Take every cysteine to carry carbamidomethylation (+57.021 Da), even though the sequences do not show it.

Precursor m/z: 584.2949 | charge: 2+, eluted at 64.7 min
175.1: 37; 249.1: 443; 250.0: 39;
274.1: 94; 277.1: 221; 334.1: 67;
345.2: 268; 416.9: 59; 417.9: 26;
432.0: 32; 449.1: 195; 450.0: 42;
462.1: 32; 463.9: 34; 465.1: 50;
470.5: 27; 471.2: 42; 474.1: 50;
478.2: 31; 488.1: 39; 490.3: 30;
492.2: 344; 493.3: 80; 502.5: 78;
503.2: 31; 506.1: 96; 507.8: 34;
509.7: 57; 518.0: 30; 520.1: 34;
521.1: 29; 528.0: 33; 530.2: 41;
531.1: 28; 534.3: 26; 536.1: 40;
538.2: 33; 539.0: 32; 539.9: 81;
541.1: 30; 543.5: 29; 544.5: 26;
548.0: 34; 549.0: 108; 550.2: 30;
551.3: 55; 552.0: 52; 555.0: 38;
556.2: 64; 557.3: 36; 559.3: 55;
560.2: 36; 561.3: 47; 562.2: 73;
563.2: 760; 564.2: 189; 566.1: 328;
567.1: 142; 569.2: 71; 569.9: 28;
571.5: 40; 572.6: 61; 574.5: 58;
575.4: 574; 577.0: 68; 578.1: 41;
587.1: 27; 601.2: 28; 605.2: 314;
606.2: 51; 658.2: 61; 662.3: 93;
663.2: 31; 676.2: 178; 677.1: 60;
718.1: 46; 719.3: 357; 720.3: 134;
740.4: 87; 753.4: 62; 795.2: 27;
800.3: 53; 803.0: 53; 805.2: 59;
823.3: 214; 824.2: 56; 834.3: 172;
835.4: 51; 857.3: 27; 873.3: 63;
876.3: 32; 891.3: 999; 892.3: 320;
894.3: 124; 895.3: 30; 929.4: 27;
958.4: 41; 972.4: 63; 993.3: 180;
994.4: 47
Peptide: M[+31.9898]IGDGVAFAVR
ID confidence: fairly high
Modifications: dioxidation on M1
Monoisotopic mass: 1166.5754 Da
Error: -0.1 ppm
Matched intensity: 69%
Cleavages seen: 9 of 10
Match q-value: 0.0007
Protein: PTS system trehalose-specific EIIBC component (treB, P36672)
Protein's organism: Escherichia coli
Neutral mass: 1166.575 Da
Order taken from the database: M1-I2
Matched peaks: 891.3 -> y9, 563.2 -> y5, 575.4 -> parent-H2O++, 249.1 -> a2, 719.3 -> y7, 492.2 -> y4, 892.3 -> y9 13C, 605.2 -> b6, 345.2 -> y3, 277.1 -> b2, 823.3 -> b8, 449.1 -> b4, 564.2 -> y5 13C, 993.3 -> b10, 676.2 -> b7, 834.3 -> y8, 720.3 -> y7 13C, 894.3 -> b9, 506.1 -> b5, 274.1 -> y2, 662.3 -> y6, 493.3 -> y4 13C, 334.1 -> b3, 658.2 -> b7-H2O, 677.1 -> b7 13C, 805.2 -> b8-H2O, 824.2 -> b8 13C, 835.4 -> y8 13C, 606.2 -> b6 13C, 994.4 -> b10 13C, 450.0 -> b4 13C, 488.1 -> b5-H2O, 175.1 -> y1, 876.3 -> b9-H2O, 663.2 -> y6 13C, 895.3 -> b9 13C, 587.1 -> b6-H2O

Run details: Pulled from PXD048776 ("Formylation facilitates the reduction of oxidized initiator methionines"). The sample comes from Escherichia coli. Sample details: method: C18 nanoLC, Orbitrap Fusion Lumos, positive mode, DDA CID. Protein cleavage by trypsin. Fragmentation technique: CID. Low-resolution MS/MS; allow 0.5 m/z on fragment masses.